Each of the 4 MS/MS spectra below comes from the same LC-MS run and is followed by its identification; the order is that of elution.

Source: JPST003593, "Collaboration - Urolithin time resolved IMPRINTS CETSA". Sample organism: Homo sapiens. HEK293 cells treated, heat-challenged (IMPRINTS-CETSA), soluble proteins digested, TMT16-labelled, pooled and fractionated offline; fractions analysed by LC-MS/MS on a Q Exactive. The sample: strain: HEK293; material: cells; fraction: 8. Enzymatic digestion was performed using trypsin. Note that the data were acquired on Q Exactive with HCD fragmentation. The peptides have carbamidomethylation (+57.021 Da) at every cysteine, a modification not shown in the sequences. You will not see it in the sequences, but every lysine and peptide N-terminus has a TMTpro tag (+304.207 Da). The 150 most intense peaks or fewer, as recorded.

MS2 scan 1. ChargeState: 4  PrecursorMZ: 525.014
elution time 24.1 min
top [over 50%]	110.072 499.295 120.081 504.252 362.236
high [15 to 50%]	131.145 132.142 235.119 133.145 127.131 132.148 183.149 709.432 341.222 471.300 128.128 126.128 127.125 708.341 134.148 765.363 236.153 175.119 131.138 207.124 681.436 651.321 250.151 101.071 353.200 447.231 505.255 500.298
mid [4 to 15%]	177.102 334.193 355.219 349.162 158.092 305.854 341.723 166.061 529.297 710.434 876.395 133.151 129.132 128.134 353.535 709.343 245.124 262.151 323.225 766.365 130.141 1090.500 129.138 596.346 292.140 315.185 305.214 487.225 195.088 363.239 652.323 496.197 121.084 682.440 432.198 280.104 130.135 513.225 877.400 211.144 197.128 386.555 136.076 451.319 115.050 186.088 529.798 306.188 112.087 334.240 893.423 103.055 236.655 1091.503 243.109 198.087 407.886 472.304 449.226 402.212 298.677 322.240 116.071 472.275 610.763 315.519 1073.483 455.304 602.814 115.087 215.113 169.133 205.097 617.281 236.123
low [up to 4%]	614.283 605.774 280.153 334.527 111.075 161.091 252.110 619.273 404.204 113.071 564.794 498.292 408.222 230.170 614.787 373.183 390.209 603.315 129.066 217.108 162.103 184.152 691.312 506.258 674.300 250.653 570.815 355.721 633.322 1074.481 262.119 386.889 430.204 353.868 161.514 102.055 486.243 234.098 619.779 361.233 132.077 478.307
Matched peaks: [(175.12, "y1 +R"), (262.15, "y2 +S"), (390.21, "y3 +Q"), (447.23, "y4 +G"), (504.25, "y5 +G"), (651.32, "y6 +F"), (708.34, "y7 +G"), (765.36, "y8 +G"), (893.42, "y9 +Q"), (362.24, "b1 +G"), (499.30, "b2 +H"), (250.15, "b2^2"), (596.35, "b3 +P"), (298.68, "b3^2"), (709.43, "b4 +I"), (355.22, "b4^2"), (472.28, "b6^2 +PH"), (315.19, "b6^3"), (334.19, "b7^3 +G"), (529.30, "b8^2 +G"), (353.20, "b8^3"), (602.81, "b9^2 +M(ox)"), (402.21, "b9^3"), (158.09, "y1-NH3"), (245.12, "y2-NH3"), (373.18, "y3-NH3"), (430.20, "y4-NH3"), (215.11, "y4-H2O^2"), (486.24, "y5-H2O"), (487.23, "y5-NH3"), (691.31, "y7-NH3"), (876.40, "y9-NH3"), (1090.50, "y12-CH4SO"), (334.24, "a1"), (471.30, "a2"), (681.44, "a4"), (115.05, "int. GG"), (177.10, "int. GF-CO"), (183.15, "int. PI-CO"), (186.09, "int. QG"), (195.09, "int. HG"), (205.10, "int. GF"), (207.12, "int. HP-CO"), (211.14, "int. PI"), (235.12, "int. HP"), (243.11, "int. QGG"), (252.11, "int. HGG"), (262.12, "int. GGF"), (292.14, "int. PHG"), (349.16, "int. PHGG"), (496.20, "int. PHGGM(ox)"), (101.07, "immonium Q"), (110.07, "immonium H"), (112.09, "immonium R-NH3"), (120.08, "immonium F"), (305.21, "cleaved tag"), (126.13, "reporter"), (127.13, "reporter"), (127.13, "reporter"), (128.13, "reporter"), (128.13, "reporter"), (129.13, "reporter"), (129.14, "reporter"), (130.14, "reporter"), (130.14, "reporter"), (131.14, "reporter"), (131.15, "reporter"), (132.14, "reporter"), (132.15, "reporter"), (133.15, "reporter"), (133.15, "reporter"), (134.15, "reporter"), (111.08, "immonium H M+1"), (121.08, "immonium F M+1"), (184.15, "int. PI-CO M+1"), (236.12, "int. HP M+1"), (250.65, "b2^2 M+1"), (315.52, "b6^3 M+1"), (334.53, "b7^3 M+1"), (353.54, "b8^3 M+1"), (353.87, "b8^3 M+2"), (355.72, "b4^2 M+1"), (363.24, "b1 M+1"), (472.30, "a2 M+1"), (500.30, "b2 M+1"), (505.26, "y5 M+1"), (506.26, "y5 M+2"), (529.80, "b8^2 M+1"), (603.32, "b9^2 M+1"), (652.32, "y6 M+1"), (682.44, "a4 M+1"), (709.34, "y7 M+1"), (710.43, "b4 M+1"), (766.37, "y8 M+1"), (877.40, "y9-NH3 M+1"), (1091.50, "y12-CH4SO M+1")]
Match: GHPIPHGGM(ox)QGGFGGQSR
Conf.: 0.99
Monoisotopic mass: 2096.0295 Da; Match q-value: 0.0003; Residues whose order the peaks leave open: P5-H6

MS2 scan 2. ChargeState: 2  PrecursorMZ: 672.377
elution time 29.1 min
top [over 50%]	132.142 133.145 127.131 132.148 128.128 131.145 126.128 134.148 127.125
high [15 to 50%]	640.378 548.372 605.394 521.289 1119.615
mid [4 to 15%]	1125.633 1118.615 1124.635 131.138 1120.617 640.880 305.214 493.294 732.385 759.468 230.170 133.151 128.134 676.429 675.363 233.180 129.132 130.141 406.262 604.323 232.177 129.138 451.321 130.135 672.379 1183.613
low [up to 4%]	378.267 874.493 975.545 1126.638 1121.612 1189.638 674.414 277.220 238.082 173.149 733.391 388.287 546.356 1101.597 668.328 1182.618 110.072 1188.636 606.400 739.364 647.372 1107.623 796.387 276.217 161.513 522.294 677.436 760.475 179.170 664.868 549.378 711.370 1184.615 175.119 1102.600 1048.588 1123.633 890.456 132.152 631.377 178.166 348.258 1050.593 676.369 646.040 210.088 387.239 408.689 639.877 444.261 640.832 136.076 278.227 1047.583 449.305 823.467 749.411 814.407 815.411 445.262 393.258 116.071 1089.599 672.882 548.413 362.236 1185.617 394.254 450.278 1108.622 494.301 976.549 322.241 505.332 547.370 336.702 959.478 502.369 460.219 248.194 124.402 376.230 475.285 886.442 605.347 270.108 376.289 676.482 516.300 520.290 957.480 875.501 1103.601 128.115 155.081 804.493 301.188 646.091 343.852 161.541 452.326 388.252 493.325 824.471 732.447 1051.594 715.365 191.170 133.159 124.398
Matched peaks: [(451.32, "y1 +K"), (548.37, "y2 +P"), (605.39, "y3 +G"), (676.43, "y4 +A"), (823.47, "y5 +M(ox)"), (406.26, "b1 +T"), (521.29, "b2 +D"), (668.33, "b3 +M(ox)"), (739.36, "b4 +A"), (796.39, "b5 +G"), (759.47, "y5-CH4SO"), (874.49, "y6-CH4SO"), (604.32, "b3-CH4SO"), (675.36, "b4-CH4SO"), (732.39, "b5-CH4SO"), (378.27, "a1"), (493.29, "a2"), (711.37, "a4"), (640.38, "prec-CH4SO^2"), (672.38, "prec^2"), (305.21, "cleaved tag"), (126.13, "reporter"), (127.13, "reporter"), (127.13, "reporter"), (128.13, "reporter"), (128.13, "reporter"), (129.13, "reporter"), (129.14, "reporter"), (130.14, "reporter"), (130.14, "reporter"), (131.14, "reporter"), (131.15, "reporter"), (132.14, "reporter"), (132.15, "reporter"), (132.15, "reporter"), (133.15, "reporter"), (133.15, "reporter"), (134.15, "reporter"), (452.33, "y1 M+1"), (494.30, "a2 M+1"), (522.29, "b2 M+1"), (549.38, "y2 M+1"), (606.40, "y3 M+1"), (640.88, "prec-CH4SO^2 M+1"), (672.88, "prec^2 M+1"), (676.37, "b4-CH4SO M+1"), (677.44, "y4 M+1"), (733.39, "b5-CH4SO M+1"), (760.48, "y5-CH4SO M+1"), (824.47, "y5 M+1"), (875.50, "y6-CH4SO M+1")]
Match: TDM(ox)AGPK
Conf.: 0.99
Monoisotopic mass: 1342.7412 Da; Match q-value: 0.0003; Residues whose order the peaks leave open: none

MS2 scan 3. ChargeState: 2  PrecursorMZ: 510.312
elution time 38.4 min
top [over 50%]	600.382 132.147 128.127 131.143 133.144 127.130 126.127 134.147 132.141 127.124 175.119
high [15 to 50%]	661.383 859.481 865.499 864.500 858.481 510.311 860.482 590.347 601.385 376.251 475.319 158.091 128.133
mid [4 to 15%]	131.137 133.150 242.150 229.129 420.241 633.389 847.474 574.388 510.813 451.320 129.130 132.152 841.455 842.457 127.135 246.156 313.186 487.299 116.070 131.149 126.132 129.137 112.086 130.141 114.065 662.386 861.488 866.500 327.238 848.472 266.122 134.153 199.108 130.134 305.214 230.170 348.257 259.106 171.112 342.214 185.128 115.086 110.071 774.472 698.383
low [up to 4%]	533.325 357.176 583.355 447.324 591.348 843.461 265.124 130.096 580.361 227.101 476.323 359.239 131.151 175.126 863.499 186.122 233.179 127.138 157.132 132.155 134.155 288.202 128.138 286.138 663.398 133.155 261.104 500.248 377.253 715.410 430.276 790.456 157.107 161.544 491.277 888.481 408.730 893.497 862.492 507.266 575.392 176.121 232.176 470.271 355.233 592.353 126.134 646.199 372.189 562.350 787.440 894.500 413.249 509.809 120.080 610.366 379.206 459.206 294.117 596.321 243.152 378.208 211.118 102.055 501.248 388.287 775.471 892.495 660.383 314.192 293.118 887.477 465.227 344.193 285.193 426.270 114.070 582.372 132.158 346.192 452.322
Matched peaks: [(175.12, "y1 +R"), (246.16, "y2 +A"), (359.24, "y3 +I"), (430.28, "y4 +A"), (487.30, "y5 +G"), (600.38, "y6 +I"), (420.24, "b1 +D"), (533.33, "b2 +I"), (590.35, "b3 +G"), (661.38, "b4 +A"), (774.47, "b5 +I"), (157.11, "y1-H2O"), (158.09, "y1-NH3"), (229.13, "y2-NH3"), (342.21, "y3-NH3"), (413.25, "y4-NH3"), (470.27, "y5-NH3"), (583.36, "y6-NH3"), (562.35, "a3"), (633.39, "a4"), (510.31, "prec^2"), (157.13, "int. AI-CO"), (171.11, "int. IG"), (185.13, "int. AI"), (242.15, "int. IGA"), (313.19, "int. GAIA"), (355.23, "int. IGAI"), (112.09, "immonium R-NH3"), (305.21, "cleaved tag"), (126.13, "reporter"), (126.13, "reporter"), (126.13, "reporter"), (127.12, "reporter"), (127.13, "reporter"), (127.14, "reporter"), (127.14, "reporter"), (128.13, "reporter"), (128.13, "reporter"), (128.14, "reporter"), (129.13, "reporter"), (129.14, "reporter"), (130.13, "reporter"), (130.14, "reporter"), (131.14, "reporter"), (131.14, "reporter"), (131.15, "reporter"), (131.15, "reporter"), (132.14, "reporter"), (132.15, "reporter"), (132.15, "reporter"), (132.16, "reporter"), (133.14, "reporter"), (133.15, "reporter"), (133.16, "reporter"), (134.15, "reporter"), (134.15, "reporter"), (134.16, "reporter"), (176.12, "y1 M+1"), (243.15, "int. IGA M+1"), (314.19, "int. GAIA M+1"), (510.81, "prec^2 M+1"), (591.35, "b3 M+1"), (592.35, "b3 M+2"), (601.39, "y6 M+1"), (662.39, "b4 M+1"), (775.47, "b5 M+1")]
Match: DIGAIAR
Conf.: 0.85
Next best: DLGALAR, 0.10
Monoisotopic mass: 1018.6096 Da; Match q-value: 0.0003; Residues whose order the peaks leave open: none

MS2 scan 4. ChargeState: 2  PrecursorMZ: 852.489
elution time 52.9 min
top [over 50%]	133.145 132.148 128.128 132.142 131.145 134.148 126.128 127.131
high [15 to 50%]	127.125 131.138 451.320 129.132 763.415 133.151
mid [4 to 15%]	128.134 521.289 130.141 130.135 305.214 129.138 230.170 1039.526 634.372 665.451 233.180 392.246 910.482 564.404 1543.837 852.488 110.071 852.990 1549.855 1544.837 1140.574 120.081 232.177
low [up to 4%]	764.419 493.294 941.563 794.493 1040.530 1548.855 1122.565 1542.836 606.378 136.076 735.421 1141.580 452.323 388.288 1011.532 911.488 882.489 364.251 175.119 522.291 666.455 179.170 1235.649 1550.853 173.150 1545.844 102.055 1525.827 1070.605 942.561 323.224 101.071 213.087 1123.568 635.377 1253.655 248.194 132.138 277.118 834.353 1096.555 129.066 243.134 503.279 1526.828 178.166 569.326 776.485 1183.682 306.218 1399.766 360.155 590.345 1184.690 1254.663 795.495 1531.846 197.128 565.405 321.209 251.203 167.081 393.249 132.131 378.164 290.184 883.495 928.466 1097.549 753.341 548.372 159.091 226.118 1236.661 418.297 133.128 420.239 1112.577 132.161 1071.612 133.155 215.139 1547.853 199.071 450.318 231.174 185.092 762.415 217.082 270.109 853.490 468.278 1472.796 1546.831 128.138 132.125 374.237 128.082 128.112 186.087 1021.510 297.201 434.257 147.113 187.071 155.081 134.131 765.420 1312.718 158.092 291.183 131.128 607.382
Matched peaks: [(451.32, "y1 +K"), (564.40, "y2 +L"), (665.45, "y3 +T"), (794.49, "y4 +E"), (941.56, "y5 +F"), (1070.61, "y6 +E"), (1183.68, "y7 +L"), (392.25, "b1 +S"), (521.29, "b2 +E"), (634.37, "b3 +L"), (763.42, "b4 +E"), (910.48, "b5 +F"), (1039.53, "b6 +E"), (1140.57, "b7 +T"), (1253.66, "b8 +L"), (776.49, "y4-H2O"), (503.28, "b2-H2O"), (1021.51, "b6-H2O"), (1122.57, "b7-H2O"), (1235.65, "b8-H2O"), (364.25, "a1"), (493.29, "a2"), (606.38, "a3"), (735.42, "a4"), (882.49, "a5"), (1011.53, "a6"), (1112.58, "a7"), (852.49, "prec^2"), (197.13, "int. TL-H2O"), (215.14, "int. TL"), (243.13, "int. EL"), (277.12, "int. EF"), (360.16, "int. FET-H2O"), (378.16, "int. FET"), (102.06, "immonium E"), (120.08, "immonium F"), (305.21, "cleaved tag"), (126.13, "reporter"), (127.13, "reporter"), (127.13, "reporter"), (128.13, "reporter"), (128.13, "reporter"), (128.14, "reporter"), (129.13, "reporter"), (129.14, "reporter"), (130.14, "reporter"), (130.14, "reporter"), (131.14, "reporter"), (131.15, "reporter"), (132.14, "reporter"), (132.14, "reporter"), (132.15, "reporter"), (133.15, "reporter"), (133.15, "reporter"), (133.16, "reporter"), (134.15, "reporter"), (306.22, "cleaved tag M+1"), (393.25, "b1 M+1"), (452.32, "y1 M+1"), (522.29, "b2 M+1"), (565.41, "y2 M+1"), (607.38, "a3 M+1"), (635.38, "b3 M+1"), (666.46, "y3 M+1"), (764.42, "b4 M+1"), (765.42, "b4 M+2"), (795.50, "y4 M+1"), (852.99, "prec^2 M+1"), (853.49, "prec^2 M+2"), (883.50, "a5 M+1"), (911.49, "b5 M+1"), (942.56, "y5 M+1"), (1040.53, "b6 M+1"), (1071.61, "y6 M+1"), (1123.57, "b7-H2O M+1"), (1141.58, "b7 M+1"), (1184.69, "y7 M+1"), (1236.66, "b8-H2O M+1"), (1254.66, "b8 M+1")]
Match: SELEFETLK
Conf.: 0.99
Monoisotopic mass: 1702.9638 Da; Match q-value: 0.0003; Residues whose order the peaks leave open: none